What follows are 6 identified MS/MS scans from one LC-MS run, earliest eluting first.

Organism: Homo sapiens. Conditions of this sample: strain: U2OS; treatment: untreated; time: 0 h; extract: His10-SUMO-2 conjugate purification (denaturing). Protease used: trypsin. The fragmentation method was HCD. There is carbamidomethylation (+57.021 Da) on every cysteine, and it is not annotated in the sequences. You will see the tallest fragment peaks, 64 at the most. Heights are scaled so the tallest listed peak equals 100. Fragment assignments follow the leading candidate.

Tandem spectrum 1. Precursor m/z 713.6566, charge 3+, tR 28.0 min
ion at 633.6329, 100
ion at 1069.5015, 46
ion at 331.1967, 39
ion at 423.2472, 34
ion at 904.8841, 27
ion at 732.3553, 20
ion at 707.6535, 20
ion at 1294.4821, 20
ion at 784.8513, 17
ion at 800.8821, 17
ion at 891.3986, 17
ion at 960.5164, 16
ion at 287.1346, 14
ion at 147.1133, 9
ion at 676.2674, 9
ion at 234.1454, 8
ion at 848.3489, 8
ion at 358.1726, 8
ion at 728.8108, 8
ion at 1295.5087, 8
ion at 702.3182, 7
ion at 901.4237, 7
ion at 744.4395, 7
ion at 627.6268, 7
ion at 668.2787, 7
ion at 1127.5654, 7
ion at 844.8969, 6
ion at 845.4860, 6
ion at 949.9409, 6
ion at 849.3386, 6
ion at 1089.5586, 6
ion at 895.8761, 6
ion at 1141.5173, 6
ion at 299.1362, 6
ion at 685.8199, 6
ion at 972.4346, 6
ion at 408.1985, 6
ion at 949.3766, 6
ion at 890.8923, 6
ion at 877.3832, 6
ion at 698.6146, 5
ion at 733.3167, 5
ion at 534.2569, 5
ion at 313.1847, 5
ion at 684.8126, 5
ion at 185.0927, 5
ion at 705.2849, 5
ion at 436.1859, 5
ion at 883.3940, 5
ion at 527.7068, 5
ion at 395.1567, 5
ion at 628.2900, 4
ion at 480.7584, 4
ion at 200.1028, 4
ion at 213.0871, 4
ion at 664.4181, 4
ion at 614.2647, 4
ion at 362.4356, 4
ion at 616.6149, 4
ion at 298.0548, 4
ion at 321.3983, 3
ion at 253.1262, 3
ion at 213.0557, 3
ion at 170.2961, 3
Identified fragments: 147.1133 -> y1 +K, 234.1454 -> y2 +S, 331.1967 -> y3 +P, 744.4395 -> y7, 845.4860 -> y8 +T, 423.2472 -> y8²⁺, 960.5164 -> y9 +D, 480.7584 -> y9²⁺, 1089.5586 -> y10 +E, 732.3553 -> y14²⁺, 800.8821 -> y15²⁺ +H, 901.4237 -> y18²⁺ +GGS, 949.9409 -> y19²⁺ +P, 633.6329 -> y19³⁺, 395.1567 -> b4, 676.2674 -> b7 +GSH, 949.3766 -> b10 +GSE, 1294.4821 -> b13 +TED, 848.3489 -> b17²⁺, 904.8841 -> b18²⁺ +L, 313.1847 -> y3-H2O, 895.8761 -> b18-H2O²⁺, 213.0871 -> a2, 707.6535 -> prec-H2O³⁺, 185.0927 -> PS internal, 299.1362 -> PGGS internal
Sequence: (pyro)-QEPGGSHGSETEDTGRSLPSK, 99%
Calculated mass: 2137.9512 Da
Bonds covered: 14 of 20

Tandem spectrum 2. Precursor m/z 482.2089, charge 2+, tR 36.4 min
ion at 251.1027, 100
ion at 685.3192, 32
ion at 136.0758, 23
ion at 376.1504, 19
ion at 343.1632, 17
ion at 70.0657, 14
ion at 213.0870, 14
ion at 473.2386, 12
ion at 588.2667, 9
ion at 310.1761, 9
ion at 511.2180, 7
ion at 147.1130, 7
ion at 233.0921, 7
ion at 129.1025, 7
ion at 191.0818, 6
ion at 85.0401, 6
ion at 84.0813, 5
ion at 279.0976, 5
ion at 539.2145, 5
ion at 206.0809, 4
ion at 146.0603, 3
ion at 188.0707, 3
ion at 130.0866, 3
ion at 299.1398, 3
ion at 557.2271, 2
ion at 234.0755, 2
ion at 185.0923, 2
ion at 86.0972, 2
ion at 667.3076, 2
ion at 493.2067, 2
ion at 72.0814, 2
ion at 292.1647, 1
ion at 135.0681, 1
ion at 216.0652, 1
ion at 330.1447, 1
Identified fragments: 147.1130 -> y1 +K, 310.1761 -> y2 +Y, 473.2386 -> y3 +Y, 588.2667 -> y4 +D, 685.3192 -> y5 +P, 343.1632 -> y5²⁺, 279.0976 -> b2 +DY, 376.1504 -> b3 +P, 129.1025 -> y1-H2O, 130.0866 -> y1-NH3, 292.1647 -> y2-H2O, 667.3076 -> y5-H2O, 251.1027 -> a2, 185.0923 -> PD-CO internal, 213.0870 -> PD internal, 539.2145 -> YPDY internal, 70.0657 -> P immonium, 84.0813 -> K-NH3 immonium, 136.0758 -> Y immonium
Sequence: DYPDYYK, 98%
Calculated mass: 962.4022 Da
Bonds covered: 5 of 6

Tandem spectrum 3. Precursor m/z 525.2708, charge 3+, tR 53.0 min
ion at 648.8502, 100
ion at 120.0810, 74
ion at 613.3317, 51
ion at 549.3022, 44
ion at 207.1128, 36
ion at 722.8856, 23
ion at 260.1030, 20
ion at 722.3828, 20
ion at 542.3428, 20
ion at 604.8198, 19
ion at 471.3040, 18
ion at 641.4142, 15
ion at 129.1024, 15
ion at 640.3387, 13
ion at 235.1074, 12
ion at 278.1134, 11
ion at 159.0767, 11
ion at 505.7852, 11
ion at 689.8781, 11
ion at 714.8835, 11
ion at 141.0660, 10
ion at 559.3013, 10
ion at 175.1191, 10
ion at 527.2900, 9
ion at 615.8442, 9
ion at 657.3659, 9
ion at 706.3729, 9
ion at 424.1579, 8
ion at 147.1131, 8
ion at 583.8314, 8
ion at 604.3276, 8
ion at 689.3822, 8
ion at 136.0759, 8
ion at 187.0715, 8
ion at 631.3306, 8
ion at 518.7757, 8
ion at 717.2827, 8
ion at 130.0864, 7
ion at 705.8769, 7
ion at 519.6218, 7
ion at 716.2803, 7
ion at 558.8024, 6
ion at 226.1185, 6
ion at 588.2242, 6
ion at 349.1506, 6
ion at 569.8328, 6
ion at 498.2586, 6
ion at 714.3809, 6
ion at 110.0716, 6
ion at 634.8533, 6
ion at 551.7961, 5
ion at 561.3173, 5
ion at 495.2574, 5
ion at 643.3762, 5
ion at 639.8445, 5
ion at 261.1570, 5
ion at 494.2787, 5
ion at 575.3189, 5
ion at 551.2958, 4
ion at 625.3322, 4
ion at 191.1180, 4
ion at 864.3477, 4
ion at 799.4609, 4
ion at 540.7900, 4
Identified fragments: 175.1191 -> y1 +R, 498.2586 -> y3 +HW, 505.7852 -> y8²⁺, 549.3022 -> y9²⁺ +S, 613.3317 -> y10²⁺ +Q, 648.8502 -> y11²⁺ +A, 722.3828 -> y12²⁺ +F, 278.1134 -> b2 +(carb)-SF, 349.1506 -> b3 +A, 540.7900 -> y9-NH3²⁺, 604.3276 -> y10-H2O²⁺, 604.8198 -> y10-NH3²⁺, 639.8445 -> y11-H2O²⁺, 640.3387 -> y11-NH3²⁺, 260.1030 -> b2-H2O, 110.0716 -> H immonium, 120.0810 -> F immonium, 722.8856 -> y12²⁺ iso1
Sequence: (carb)-SFAQSSGLVRHWR, 99%
Calculated mass: 1572.7910 Da
Bonds covered: 7 of 12

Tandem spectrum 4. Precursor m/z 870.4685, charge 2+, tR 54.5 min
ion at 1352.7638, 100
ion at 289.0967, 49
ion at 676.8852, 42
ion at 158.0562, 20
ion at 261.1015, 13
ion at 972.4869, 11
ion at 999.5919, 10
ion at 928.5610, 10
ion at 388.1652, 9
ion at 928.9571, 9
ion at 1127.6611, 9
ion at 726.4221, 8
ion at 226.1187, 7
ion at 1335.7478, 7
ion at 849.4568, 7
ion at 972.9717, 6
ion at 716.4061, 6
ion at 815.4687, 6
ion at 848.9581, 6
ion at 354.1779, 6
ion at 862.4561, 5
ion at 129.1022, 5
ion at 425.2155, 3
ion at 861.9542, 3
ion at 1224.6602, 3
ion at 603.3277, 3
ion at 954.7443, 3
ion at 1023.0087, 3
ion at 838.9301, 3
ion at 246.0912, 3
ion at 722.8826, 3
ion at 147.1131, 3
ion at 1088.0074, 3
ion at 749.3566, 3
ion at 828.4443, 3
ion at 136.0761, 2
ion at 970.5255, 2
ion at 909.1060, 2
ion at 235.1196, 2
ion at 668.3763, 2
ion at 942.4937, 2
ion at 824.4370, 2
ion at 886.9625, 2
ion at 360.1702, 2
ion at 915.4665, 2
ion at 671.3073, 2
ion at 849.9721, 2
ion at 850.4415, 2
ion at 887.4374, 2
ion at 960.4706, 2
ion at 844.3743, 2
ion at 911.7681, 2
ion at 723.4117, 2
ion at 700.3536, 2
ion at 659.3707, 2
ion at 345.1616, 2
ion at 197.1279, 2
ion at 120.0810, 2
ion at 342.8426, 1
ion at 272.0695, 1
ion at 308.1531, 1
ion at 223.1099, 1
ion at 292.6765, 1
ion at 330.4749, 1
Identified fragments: 147.1131 -> y1 +K, 603.3277 -> y5, 716.4061 -> y6 +I, 815.4687 -> y7 +V, 928.5610 -> y8 +L, 999.5919 -> y9 +A, 1127.6611 -> y10 +Q, 1352.7638 -> y12 +PQ, 676.8852 -> y12²⁺, 726.4221 -> y13²⁺ +V, 158.0562 -> b1 +(carb)-N, 289.0967 -> b2 +M, 388.1652 -> b3 +V, 129.1022 -> y1-H2O, 1335.7478 -> y12-NH3, 668.3763 -> y12-NH3²⁺, 272.0695 -> b2-NH3, 261.1015 -> a2, 360.1702 -> a3, 861.9542 -> prec-NH3²⁺, 197.1279 -> VP internal, 226.1187 -> PQ internal, 354.1779 -> PQQ internal, 425.2155 -> PQQA internal, 862.4561 -> prec-NH3²⁺ iso1
Sequence: (carb)-NMVPQQALVIRNGEK, 99%
Calculated mass: 1738.9148 Da
Bonds covered: 10 of 14

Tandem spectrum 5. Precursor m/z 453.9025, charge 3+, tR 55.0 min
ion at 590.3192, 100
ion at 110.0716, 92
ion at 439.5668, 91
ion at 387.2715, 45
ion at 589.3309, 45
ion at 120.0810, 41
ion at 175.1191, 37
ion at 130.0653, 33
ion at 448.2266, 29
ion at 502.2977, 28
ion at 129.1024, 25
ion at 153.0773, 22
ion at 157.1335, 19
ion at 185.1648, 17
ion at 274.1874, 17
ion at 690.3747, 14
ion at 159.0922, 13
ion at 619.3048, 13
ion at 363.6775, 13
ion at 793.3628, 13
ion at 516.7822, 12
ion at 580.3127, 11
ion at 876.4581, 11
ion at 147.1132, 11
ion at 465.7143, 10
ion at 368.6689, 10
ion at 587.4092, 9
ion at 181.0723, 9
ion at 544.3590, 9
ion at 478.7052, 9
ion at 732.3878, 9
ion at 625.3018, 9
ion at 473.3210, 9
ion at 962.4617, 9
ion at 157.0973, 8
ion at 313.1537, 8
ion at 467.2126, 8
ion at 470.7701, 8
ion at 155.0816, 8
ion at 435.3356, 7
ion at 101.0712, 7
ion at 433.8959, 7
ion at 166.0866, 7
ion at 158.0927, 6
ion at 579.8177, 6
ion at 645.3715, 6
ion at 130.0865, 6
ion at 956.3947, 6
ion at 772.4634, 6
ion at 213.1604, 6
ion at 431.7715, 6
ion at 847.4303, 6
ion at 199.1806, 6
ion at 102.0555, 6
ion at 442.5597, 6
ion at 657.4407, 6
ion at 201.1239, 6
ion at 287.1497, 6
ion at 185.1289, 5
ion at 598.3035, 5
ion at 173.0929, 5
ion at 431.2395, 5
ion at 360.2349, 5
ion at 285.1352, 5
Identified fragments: 175.1191 -> y1 +R, 274.1874 -> y2 +V, 387.2715 -> y3 +L, 502.2977 -> y4 +D, 589.3309 -> y5 +S, 690.3747 -> y6 +T, 876.4581 -> y7 +W, 516.7822 -> y8²⁺ +R, 590.3192 -> y9²⁺ +F, 181.0723 -> b1 +(carb)-H, 158.0927 -> y1-NH3, 467.2126 -> b3-NH3, 956.3947 -> b7-NH3, 478.7052 -> b7-NH3²⁺, 153.0773 -> a1, 448.2266 -> prec-NH3³⁺, 185.1648 -> LV-CO internal, 213.1604 -> LV internal, 110.0716 -> H immonium, 120.0810 -> F immonium, 159.0922 -> W immonium
Sequence: (carb)-HFRWTSDLVR, 99%
Calculated mass: 1358.6844 Da
Bonds covered: 9 of 9

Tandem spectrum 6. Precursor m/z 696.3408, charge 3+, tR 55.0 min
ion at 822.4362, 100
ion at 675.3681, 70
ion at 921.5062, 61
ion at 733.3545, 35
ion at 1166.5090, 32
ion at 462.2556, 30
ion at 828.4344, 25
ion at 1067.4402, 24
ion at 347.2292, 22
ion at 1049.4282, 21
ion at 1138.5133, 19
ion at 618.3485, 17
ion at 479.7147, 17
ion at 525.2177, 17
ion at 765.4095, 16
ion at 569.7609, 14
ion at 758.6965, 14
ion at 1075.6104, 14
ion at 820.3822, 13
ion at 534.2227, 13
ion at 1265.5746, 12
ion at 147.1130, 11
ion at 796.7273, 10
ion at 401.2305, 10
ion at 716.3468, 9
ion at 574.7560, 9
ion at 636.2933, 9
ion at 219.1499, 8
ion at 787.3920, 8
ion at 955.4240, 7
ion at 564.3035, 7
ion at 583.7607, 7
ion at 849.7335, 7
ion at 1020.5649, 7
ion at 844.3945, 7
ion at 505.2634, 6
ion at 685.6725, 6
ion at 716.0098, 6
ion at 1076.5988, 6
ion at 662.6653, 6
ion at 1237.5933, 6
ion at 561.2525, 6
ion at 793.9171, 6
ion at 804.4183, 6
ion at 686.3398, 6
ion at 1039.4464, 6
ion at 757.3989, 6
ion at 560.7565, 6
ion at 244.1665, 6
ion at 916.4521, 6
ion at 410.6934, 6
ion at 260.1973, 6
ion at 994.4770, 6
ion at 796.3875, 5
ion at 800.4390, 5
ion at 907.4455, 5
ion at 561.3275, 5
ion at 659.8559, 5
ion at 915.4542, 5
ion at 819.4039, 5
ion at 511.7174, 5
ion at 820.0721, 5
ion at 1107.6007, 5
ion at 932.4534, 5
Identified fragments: 147.1130 -> y1 +K, 260.1973 -> y2 +I, 347.2292 -> y3 +S, 462.2556 -> y4 +N(deam), 561.3275 -> y5 +V, 618.3485 -> y6 +G, 675.3681 -> y7 +G, 822.4362 -> y8 +F, 921.5062 -> y9 +V, 1020.5649 -> y10 +V, 1107.6007 -> y11 +S, 994.4770 -> y18²⁺, 636.2933 -> b5, 733.3545 -> b6 +P, 820.3822 -> b7 +S, 410.6934 -> b7²⁺, 1067.4402 -> b9 +CS, 534.2227 -> b9²⁺, 1166.5090 -> b10 +V, 583.7607 -> b10²⁺, 1265.5746 -> b11 +V, 804.4183 -> y8-H2O, 1049.4282 -> b9-H2O, 525.2177 -> b9-H2O²⁺, 574.7560 -> b10-H2O²⁺, 1039.4464 -> a9, 1138.5133 -> a10
Sequence: VGYRCPSCSVVFGGVN(deam)SIK, 99%
Calculated mass: 2085.9976 Da
Bonds covered: 15 of 18